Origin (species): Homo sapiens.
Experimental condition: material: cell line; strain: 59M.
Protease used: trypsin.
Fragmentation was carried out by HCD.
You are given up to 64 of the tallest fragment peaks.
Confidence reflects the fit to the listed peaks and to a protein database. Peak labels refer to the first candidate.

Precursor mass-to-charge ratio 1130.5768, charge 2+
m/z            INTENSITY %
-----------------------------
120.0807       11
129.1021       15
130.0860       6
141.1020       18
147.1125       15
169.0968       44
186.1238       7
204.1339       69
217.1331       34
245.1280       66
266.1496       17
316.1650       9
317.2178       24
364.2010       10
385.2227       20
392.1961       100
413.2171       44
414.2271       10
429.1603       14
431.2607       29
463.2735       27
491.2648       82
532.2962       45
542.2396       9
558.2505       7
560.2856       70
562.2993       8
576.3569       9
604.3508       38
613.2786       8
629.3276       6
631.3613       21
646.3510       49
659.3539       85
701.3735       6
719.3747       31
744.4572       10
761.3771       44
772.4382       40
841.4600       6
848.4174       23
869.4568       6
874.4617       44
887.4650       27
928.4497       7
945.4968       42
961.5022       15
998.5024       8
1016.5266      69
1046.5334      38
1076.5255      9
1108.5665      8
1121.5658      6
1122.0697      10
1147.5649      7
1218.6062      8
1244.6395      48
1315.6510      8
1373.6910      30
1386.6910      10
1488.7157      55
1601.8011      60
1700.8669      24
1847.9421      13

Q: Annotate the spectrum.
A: 147.1125 [y1], 204.1339 [y2], 317.2178 [y3], 431.2607 [y4], 646.3510 [y6], 761.3771 [y7], 874.4617 [y8], 945.4968 [y9], 1373.6910 [y13], 1488.7157 [y14], 1601.8011 [y15], 1700.8669 [y16], 1847.9421 [y17], 1046.5334 [y19++], 169.0968 [b2], 266.1496 [b3], 413.2171 [b4], 560.2856 [b5], 659.3539 [b6], 772.4382 [b7], 887.4650 [b8], 1315.6510 [b12], 1386.6910 [b13], 129.1021 [y1-H2O], 130.0860 [y1-NH3], 186.1238 [y2-H2O], 629.3276 [y6-NH3], 869.4568 [b8-H2O], 998.5024 [b9-H2O], 141.1020 [a2], 385.2227 [a4], 631.3613 [a6], 1121.5658 [precursor-H2O++], 1122.0697 [precursor-NH3++], 217.1331 [int PF-CO], 245.1280 [int PF], 316.1650 [int APF], 392.1961 [int PFF], 491.2648 [int PFFV], 604.3508 [int PFFVL], 719.3747 [int PFFVLD], 120.0807 [immonium F]

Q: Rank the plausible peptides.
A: PAPFFVLDEIDAALDNTNIGK - very high

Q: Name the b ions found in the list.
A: b2, b3, b4, b5, b6, b7, b8, b12 and b13.